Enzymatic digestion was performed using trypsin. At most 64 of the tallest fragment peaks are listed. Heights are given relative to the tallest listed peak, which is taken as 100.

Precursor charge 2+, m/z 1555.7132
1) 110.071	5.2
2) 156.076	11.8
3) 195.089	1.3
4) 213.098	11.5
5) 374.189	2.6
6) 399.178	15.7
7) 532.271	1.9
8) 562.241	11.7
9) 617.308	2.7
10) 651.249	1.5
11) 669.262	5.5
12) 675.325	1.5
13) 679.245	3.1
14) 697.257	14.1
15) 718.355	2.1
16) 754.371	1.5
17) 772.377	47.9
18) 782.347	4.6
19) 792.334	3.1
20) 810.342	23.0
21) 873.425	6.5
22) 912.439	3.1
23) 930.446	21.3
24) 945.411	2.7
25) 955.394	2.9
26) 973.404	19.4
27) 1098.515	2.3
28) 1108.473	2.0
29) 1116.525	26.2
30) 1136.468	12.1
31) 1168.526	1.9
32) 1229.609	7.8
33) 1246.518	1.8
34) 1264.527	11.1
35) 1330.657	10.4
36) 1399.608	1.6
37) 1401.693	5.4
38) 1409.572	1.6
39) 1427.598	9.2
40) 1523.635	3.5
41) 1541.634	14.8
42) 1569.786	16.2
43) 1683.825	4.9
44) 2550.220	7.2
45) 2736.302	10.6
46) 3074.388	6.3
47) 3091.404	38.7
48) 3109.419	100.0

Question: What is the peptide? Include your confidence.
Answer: EEDWHLYYQYNPAATIWGTPLYWGH
Confidence: 0.99

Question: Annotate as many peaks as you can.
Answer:
| m/z | ion |
|---|---|
| 772.377 | y6 |
| 1116.525 | y9 |
| 810.342 | b6 |
| 930.446 | y8 |
| 973.404 | b7 |
| 1569.786 | y14 |
| 399.178 | y3 |
| 1541.634 | b11 |
| 697.257 | b5 |
| 1136.468 | b8 |
| 156.076 | y1 |
| 562.241 | y4 |
| 213.098 | y2 |
| 1264.527 | b9 |
| 1330.657 | y11 |
| 1427.598 | b10 |
| 1229.609 | y10 |
| 873.425 | y7 |
| 669.262 | a5 |
| 1401.693 | y12 |
| 110.071 | imm. H |
| 1683.825 | y15 |
| 782.347 | a6 |
| 1523.635 | b11-H2O |
| 912.439 | y8-H2O |
| 792.334 | b6-H2O |
| 679.245 | b5-H2O |
| 955.394 | b7-H2O |
| 617.308 | int. PLYWG |
| 945.411 | a7 |
| 1098.515 | y9-H2O |
| 1108.473 | a8 |
| 1246.518 | b9-H2O |
| 1409.572 | b10-H2O |
| 675.325 | y5 |
| 195.089 | y2-H2O |

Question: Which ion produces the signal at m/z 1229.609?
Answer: m/z 1229.609 is due to y10, that is, the last 10 residues (IWGTPLYWGH), charge 1+.

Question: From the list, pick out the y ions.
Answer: y1, y2, y3, y4, y5, y6, y7, y8, y9, y10, y11, y12, y14 and y15.

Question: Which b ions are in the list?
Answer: b5, b6, b7, b8, b9, b10 and b11.